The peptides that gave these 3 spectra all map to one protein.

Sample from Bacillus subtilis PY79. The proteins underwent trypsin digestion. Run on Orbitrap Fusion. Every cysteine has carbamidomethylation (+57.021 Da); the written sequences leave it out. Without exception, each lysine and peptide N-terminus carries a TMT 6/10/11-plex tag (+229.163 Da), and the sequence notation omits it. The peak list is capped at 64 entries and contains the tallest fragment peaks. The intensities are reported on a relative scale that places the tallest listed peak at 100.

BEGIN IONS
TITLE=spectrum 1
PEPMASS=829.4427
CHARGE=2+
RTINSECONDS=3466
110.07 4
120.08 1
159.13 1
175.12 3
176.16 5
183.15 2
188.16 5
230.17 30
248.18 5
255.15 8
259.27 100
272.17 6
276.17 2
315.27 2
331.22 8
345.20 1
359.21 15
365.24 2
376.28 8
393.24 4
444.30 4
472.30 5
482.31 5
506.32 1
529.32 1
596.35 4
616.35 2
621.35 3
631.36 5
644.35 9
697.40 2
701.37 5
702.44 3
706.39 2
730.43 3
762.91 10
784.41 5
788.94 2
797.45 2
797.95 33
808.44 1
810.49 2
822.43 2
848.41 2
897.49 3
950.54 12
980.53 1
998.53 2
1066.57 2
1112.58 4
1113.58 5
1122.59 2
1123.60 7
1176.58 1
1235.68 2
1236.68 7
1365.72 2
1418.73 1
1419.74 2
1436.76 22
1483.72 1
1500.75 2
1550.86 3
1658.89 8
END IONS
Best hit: EIGDGM[Oxidation]LTNPIPR - 0.99
Interpreted peaks: [(175.12, "y1+"), (230.17, "whole tag"), (255.15, "y2-NH3+"), (272.17, "y2+"), (331.22, "a1+"), (359.21, "b1+"), (444.30, "a2+"), (472.30, "b2+"), (482.31, "y4+"), (529.32, "b3+"), (596.35, "y5+"), (616.35, "a4+"), (644.35, "b4+"), (697.40, "y6+"), (701.37, "b5+"), (784.41, "b6-CH4SO+"), (797.45, "prec-CH4SO++"), (810.49, "y7+"), (848.41, "b6+"), (897.49, "b7-CH4SO+"), (950.54, "y9-CH4SO+"), (1112.58, "b9-CH4SO+"), (1113.58, "b9-CH4SO+ M+1"), (1122.59, "y11-CH4SO+"), (1176.58, "b9+"), (1235.68, "y12-CH4SO+")]

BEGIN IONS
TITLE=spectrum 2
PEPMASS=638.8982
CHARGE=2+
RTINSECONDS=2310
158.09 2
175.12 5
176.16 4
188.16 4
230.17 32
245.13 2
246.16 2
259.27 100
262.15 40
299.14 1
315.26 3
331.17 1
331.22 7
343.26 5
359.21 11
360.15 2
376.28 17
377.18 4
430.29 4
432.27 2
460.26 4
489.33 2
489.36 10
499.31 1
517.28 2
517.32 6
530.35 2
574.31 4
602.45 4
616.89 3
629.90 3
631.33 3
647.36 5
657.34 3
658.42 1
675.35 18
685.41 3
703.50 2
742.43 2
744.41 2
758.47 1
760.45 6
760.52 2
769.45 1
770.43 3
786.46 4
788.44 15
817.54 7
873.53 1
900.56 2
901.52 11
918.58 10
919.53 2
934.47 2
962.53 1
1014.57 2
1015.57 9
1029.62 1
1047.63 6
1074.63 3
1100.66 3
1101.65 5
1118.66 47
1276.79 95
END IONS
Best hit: ETGGTIIK - 0.99
Interpreted peaks: [(230.17, "whole tag"), (331.22, "a1+"), (359.21, "b1+"), (376.28, "y1+"), (432.27, "a2+"), (460.26, "b2+"), (489.36, "y2+"), (517.28, "b3+"), (574.31, "b4+"), (602.45, "y3+"), (629.90, "prec-H2O++"), (647.36, "a5+"), (657.34, "b5-H2O+"), (675.35, "b5+"), (703.50, "y4+"), (760.45, "a6+"), (760.52, "y5+"), (770.43, "b6-H2O+"), (788.44, "b6+"), (817.54, "y6+"), (873.53, "a7+"), (901.52, "b7+"), (918.58, "y7+"), (1276.79, "prec+")]

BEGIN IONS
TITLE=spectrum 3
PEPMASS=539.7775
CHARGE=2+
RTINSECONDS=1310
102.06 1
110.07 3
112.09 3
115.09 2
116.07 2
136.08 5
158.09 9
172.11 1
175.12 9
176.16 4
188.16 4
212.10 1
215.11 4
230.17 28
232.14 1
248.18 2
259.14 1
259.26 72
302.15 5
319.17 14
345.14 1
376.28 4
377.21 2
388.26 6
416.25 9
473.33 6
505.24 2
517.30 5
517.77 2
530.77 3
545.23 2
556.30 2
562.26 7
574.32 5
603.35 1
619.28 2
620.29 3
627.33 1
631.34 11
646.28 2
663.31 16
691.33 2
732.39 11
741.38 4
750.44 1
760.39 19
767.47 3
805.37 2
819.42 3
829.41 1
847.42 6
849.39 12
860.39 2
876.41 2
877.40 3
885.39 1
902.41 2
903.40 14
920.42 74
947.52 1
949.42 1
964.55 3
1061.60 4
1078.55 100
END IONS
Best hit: WTGGESGR - 0.99
Interpreted peaks: [(102.06, "immonium E"), (112.09, "immonium R-NH3"), (158.09, "y1-NH3+"), (175.12, "y1+"), (215.11, "y2-NH3+"), (230.17, "whole tag"), (232.14, "y2+"), (302.15, "y3-NH3+"), (319.17, "y3+"), (345.14, "internal TGGE"), (388.26, "a1+"), (416.25, "b1+"), (505.24, "y5+"), (517.30, "b2+"), (530.77, "prec-H2O++"), (545.23, "y6-NH3+"), (562.26, "y6+"), (574.32, "b3+"), (603.35, "a4+"), (631.34, "b4+"), (646.28, "y7-NH3+"), (663.31, "y7+"), (732.39, "a5+"), (760.39, "b5+"), (819.42, "a6+"), (829.41, "b6-H2O+"), (847.42, "b6+"), (1078.55, "prec+")]

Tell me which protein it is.
Putative aldehyde dehydrogenase AldY (aldY, P94358).

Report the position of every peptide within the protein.
WTGGESGR (15-22), ETGGTIIK (93-100), EIGDGMLTNPIPR (213-225).

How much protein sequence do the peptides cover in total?
They cover 29 of 485 residues (6%).